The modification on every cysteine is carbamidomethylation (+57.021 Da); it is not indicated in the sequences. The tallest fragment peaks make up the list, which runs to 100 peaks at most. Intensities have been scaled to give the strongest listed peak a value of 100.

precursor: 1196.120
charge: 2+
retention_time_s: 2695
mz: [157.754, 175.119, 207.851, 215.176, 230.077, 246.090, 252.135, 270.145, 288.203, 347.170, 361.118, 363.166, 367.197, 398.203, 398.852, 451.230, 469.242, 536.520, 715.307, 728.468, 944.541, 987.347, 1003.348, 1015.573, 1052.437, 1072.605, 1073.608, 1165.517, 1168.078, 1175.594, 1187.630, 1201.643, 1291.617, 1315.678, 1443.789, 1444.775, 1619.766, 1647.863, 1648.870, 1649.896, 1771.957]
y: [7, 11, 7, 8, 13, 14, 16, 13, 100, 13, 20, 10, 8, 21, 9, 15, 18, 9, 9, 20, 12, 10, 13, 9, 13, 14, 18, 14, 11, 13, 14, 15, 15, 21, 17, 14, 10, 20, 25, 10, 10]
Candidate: [+42.0106]-LNQAFQGFKNEGATDLVLDLR (strong, 90%)
Modifications: acetylation on the N-terminus
Calculated mass: 2390.2230 Da
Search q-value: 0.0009
From protein: Peptidase S41, subfamily S41A unassigned peptidases (Fjoh_0093, A5FNT1)
Residues: 244-264
Protein's organism: Flavobacterium johnsoniae
Neutral mass: 2390.225 Da
Order not shown by the fragments: L1-N2, F5-Q6, G7-F8, T14-D15, L16-D19
Explained peaks:
y2: 288.203
y15 isotope: 1648.870
y12: 1315.678
b3: 398.203
y15: 1647.863
y6: 728.468
b4: 469.242
y10 isotope: 1073.608
y13: 1443.789
b2-H2O: 252.135
b4-H2O: 451.230
y11: 1201.643
y10: 1072.605
b2: 270.145
internal QAF: 347.170
y8: 944.541
y1: 175.119
y9: 1015.573

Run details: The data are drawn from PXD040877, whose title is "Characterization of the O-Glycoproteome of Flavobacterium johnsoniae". The origin of the sample is Flavobacterium johnsoniae UW101. Recorded for this sample: strain: UW101; extract: SDS-PAGE gel bands, trypsin digest. The protease used was trypsin. The experiment used Orbitrap Fusion Lumos as its mass spectrometer.